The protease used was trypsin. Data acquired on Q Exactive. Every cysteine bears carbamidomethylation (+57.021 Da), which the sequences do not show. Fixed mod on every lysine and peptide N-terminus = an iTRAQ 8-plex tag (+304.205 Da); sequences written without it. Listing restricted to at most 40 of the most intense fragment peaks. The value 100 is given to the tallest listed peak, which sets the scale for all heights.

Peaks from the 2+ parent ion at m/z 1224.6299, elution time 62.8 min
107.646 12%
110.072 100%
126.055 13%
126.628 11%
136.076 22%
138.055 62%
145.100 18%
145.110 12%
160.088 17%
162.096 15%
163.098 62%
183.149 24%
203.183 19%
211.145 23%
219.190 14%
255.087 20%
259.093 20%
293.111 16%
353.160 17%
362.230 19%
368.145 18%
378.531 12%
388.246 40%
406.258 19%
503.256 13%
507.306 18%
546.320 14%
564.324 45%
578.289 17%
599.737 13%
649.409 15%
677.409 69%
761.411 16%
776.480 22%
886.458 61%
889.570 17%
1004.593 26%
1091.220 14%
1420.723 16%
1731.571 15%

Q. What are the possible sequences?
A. TTGIVLDSGDGVTHNVPIYEG (confidence 0.99)

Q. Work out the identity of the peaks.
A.
H immonium 110.072
Y immonium 136.076
internal-PI-CO 183.149
internal-PI 211.145
internal-YE 293.111
y3 368.145
b1 406.258
b2 507.306
b3-H2O 546.320
b3 564.324
y5 578.289
b4 677.409
b5 776.480
b15++ 886.458
b6 889.570
b7 1004.593

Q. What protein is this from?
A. Actin, alpha skeletal muscle (ACTA1, P68133), residues 150 to 170 (other genes whose proteins hold it: 3).